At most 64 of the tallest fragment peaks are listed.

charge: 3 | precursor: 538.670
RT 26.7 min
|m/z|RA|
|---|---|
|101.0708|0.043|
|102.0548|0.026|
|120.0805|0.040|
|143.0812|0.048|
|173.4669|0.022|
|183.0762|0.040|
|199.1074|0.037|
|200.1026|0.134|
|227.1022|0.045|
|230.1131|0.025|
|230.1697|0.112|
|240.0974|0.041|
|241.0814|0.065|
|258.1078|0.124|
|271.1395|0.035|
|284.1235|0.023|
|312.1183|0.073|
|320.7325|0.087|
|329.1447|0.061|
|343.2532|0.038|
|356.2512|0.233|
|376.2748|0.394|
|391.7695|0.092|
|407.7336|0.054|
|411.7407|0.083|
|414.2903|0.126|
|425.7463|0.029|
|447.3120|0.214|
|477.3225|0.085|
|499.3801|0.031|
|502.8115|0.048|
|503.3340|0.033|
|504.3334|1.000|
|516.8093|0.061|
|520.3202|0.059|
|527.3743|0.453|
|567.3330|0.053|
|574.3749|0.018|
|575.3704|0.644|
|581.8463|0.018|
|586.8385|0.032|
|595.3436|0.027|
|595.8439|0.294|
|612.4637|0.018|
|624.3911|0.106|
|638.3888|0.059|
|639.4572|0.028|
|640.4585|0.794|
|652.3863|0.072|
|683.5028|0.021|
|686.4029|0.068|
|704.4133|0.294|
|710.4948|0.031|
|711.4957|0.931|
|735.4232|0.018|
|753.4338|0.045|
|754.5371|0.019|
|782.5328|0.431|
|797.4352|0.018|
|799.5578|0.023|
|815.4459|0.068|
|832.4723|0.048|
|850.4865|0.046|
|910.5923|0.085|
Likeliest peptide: (+229.16)-LAILAAQEAGAK(+229.16)
Certainty: firm
Not ruled out: none in contention
Mods: a TMT 6/10/11-plex tag on the N-terminus and a TMT 6/10/11-plex tag on K12
Backbone bonds with an ion: 11 of 11
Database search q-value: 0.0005
Species: Chaetomium thermophilum
Stretches of unproven order: none
Annotated peaks: [(376.2748, "y1 +K(+229.16)"), (447.3120, "y2 +A"), (504.3334, "y3 +G"), (575.3704, "y4 +A"), (704.4133, "y5 +E"), (832.4723, "y6 +Q"), (343.2532, "b1 +(+229.16)-L"), (414.2903, "b2 +A"), (527.3743, "b3 +I"), (640.4585, "b4 +L"), (711.4957, "b5 +A"), (782.5328, "b6 +A"), (910.5923, "b7 +Q"), (686.4029, "y5-H2O"), (815.4459, "y6-NH3"), (407.7336, "y6-H2O++"), (499.3801, "a3"), (612.4637, "a4"), (683.5028, "a5"), (754.5371, "a6"), (143.0812, "internal AA"), (200.1026, "internal AQ"), (230.1131, "internal QE-CO"), (240.0974, "internal QE-H2O"), (258.1078, "internal QE"), (271.1395, "internal AAQ"), (329.1447, "internal AQE"), (101.0708, "imm(Q)"), (102.0548, "imm(E)"), (230.1697, "tag ion")]

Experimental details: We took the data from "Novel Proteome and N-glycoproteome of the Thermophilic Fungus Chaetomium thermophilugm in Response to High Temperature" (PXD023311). This one is from Thermochaetoides thermophila. Sample details: strain: CGMCC 3.17990; material: mycelium; medium: CCM medium; time: 3 days growth; temperature: 30, 50 and 55 °C mixed in one TMT set; fraction: 16. Protease for the digest: trypsin. Mass spectrometer: Q Exactive Plus. Fragmentation method: HCD.